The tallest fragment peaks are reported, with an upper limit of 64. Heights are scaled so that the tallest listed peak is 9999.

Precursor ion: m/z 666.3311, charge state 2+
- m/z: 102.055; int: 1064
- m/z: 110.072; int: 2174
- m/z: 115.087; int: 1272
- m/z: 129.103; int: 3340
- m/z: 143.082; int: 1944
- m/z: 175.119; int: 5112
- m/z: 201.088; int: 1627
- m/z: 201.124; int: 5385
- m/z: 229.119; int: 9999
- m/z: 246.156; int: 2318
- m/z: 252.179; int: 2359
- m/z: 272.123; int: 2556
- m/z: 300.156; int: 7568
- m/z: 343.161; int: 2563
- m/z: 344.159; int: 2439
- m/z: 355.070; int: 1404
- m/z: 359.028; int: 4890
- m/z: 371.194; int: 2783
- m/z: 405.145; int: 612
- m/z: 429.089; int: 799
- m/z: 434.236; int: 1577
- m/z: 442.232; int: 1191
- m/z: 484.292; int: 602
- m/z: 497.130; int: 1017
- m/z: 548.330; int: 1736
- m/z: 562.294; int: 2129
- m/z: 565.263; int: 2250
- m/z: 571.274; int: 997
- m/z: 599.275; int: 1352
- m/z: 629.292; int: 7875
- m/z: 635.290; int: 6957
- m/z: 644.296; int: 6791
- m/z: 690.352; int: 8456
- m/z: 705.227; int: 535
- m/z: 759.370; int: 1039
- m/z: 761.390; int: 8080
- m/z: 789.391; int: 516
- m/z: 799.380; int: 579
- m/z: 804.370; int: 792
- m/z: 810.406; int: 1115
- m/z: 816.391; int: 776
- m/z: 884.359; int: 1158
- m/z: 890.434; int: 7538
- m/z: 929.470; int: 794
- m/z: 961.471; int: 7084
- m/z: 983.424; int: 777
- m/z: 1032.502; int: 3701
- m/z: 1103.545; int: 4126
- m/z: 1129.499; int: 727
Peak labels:
175.119	y1 +R
434.236	y4 +AST
562.294	y5 +Q
690.352	y7 +GA
761.390	y8 +A
890.434	y9 +E
961.471	y10 +A
1032.502	y11 +A
1103.545	y12 +A
229.119	b2 +VE
300.156	b3 +A
371.194	b4 +A
442.232	b5 +A
571.274	b6 +E
201.124	a2
115.087	int(AA-CO)
143.082	int(AA)
201.088	int(EA)
272.123	int(EAA)
343.161	int(EAAA)
102.055	immonium E
First choice: VEAAAEAGAQASTR
Confidence: 99%
Competing matches: -
Modified residues: none | Formula: C53H90N18O22 | Calculated mass: 1330.6477 Da | Intensity explained: 60% | Bonds covered: 9 of 13 | Observed mass: 1330.648 Da | Order taken from the database: V1-E2, G8-A9, A11-T13

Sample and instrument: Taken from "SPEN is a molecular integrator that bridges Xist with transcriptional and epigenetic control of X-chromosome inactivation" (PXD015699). The specimen is from Mus musculus. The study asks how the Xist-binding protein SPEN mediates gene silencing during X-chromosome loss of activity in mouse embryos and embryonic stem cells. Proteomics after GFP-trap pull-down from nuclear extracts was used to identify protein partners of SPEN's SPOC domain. Sample details: material: nuclear extract; extract: GFP-trap immunoprecipitate. The sample was digested using trypsin. Acquisition details: instrument Q Exactive HF-X, fragmentation HCD.